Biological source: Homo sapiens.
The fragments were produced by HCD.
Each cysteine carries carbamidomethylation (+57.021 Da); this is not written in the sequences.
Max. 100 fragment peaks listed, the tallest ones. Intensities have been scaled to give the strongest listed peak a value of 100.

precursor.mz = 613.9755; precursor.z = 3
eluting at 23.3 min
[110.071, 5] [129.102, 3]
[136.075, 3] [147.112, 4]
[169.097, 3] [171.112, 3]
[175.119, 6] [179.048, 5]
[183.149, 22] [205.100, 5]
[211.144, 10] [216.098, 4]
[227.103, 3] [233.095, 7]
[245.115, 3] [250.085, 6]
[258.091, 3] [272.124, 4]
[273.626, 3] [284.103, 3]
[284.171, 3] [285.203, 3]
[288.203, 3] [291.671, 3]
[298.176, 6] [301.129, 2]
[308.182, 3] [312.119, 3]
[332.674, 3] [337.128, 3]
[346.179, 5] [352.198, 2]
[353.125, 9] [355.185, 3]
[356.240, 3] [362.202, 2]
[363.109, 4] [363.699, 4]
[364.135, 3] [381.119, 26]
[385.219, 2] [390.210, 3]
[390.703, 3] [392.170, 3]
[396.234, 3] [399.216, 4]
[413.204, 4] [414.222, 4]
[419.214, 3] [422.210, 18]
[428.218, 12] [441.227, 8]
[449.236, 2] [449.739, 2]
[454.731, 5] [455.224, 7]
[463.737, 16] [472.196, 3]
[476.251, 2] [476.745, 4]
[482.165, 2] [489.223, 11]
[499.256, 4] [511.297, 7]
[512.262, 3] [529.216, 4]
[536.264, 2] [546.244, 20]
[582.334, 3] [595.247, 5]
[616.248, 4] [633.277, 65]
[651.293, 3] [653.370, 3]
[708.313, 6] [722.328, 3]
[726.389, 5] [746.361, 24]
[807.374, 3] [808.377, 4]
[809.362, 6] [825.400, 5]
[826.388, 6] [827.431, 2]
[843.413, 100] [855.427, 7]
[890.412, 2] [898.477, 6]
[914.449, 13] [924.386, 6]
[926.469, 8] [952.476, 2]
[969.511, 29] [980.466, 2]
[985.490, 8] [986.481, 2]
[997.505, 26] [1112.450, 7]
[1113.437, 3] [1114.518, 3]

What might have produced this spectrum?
{"RKPESQEAAPLSGPCGR": "almost certain"}

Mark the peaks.
169.10: internal AP
175.12: y(1)
183.15: internal PL-CO
211.14: internal PL
216.10: internal SQ
227.10: internal PE
245.12: y(4)++
258.09: internal PC
272.12: internal EAA
273.63: y(5)++
285.20: b(2)
298.18: internal PLS
355.19: b(6)-NH3++
363.70: b(6)++
392.17: y(3)
413.20: y(8)-H2O++
419.21: b(7)-H2O++
422.21: y(8)++
428.22: b(7)++
454.73: b(8)-H2O++
455.22: b(8)-NH3++
463.74: b(8)++
472.20: y(4)-NH3
489.22: y(4)
499.26: b(9)++
511.30: b(4)
529.22: y(5)-NH3
546.24: y(5)
616.25: y(6)-NH3
633.28: y(6)
726.39: b(6)
746.36: y(7)
825.40: y(8)-H2O
826.39: y(8)-NH3
827.43: a(7)
843.41: y(8)
855.43: b(7)
898.48: a(8)
914.45: y(9)
926.47: b(8)
969.51: a(9)
985.49: y(10)
997.51: b(9)

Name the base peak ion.
m/z 843.413 is assigned as y(8), that is, the last 8 residues (PLSGPCGR), charge 1+.

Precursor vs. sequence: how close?
Referenced to the computed m/z of 613.9759, the error is -0.6 ppm.

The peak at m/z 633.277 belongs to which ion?
m/z 633.277 is y(6): the last 6 residues (SGPCGR), charge 1+.

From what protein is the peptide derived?
Testisin (PRSS21, Q9Y6M0), residues 19 to 35.